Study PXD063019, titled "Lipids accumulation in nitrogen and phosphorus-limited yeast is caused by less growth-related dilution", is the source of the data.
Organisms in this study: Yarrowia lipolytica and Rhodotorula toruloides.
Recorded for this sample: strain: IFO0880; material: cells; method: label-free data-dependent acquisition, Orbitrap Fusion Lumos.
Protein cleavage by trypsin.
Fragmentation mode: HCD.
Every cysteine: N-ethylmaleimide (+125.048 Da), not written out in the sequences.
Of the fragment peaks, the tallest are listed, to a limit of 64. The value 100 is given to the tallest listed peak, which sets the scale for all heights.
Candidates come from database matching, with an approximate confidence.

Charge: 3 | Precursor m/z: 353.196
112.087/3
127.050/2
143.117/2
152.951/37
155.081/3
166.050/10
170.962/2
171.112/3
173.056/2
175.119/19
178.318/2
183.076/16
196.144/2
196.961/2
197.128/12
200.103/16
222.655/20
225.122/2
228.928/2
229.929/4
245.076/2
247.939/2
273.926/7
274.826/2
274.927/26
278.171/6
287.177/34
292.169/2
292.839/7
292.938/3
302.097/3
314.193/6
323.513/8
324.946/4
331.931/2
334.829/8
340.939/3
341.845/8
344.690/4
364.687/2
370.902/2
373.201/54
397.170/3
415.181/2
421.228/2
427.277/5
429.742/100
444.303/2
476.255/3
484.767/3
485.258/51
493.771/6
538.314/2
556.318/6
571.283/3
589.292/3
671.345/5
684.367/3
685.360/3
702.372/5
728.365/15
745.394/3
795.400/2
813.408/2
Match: AQLGDEIRR
Chance of being right: 99%
Could also be: n/a
PTMs: none; Calculated mass: 1056.5676 Da; Bonds covered: 7 of 8; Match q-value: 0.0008; Neutral mass: 1056.566 Da; Order not shown by the fragments: I7-R8
Fragment assignments: 175.12 = y1, 444.30 = y3, 222.66 = y3++, 287.18 = y4++, 344.69 = y5++, 745.39 = y6, 373.20 = y6++, 429.74 = y7++, 493.77 = y8++, 200.10 = b2, 314.19 = y2-NH3, 427.28 = y3-NH3, 556.32 = y4-NH3, 278.17 = y4-H2O++, 671.35 = y5-NH3, 728.37 = y6-NH3, 364.69 = y6-NH3++, 421.23 = y7-NH3++, 484.77 = y8-H2O++, 485.26 = y8-NH3++, 183.08 = b2-NH3, 143.12 = int. LG-CO, 171.11 = int. LG, 173.06 = int. GD, 245.08 = int. DE, 302.10 = int. GDE, 415.18 = int. LGDE, 112.09 = imm(R-NH3)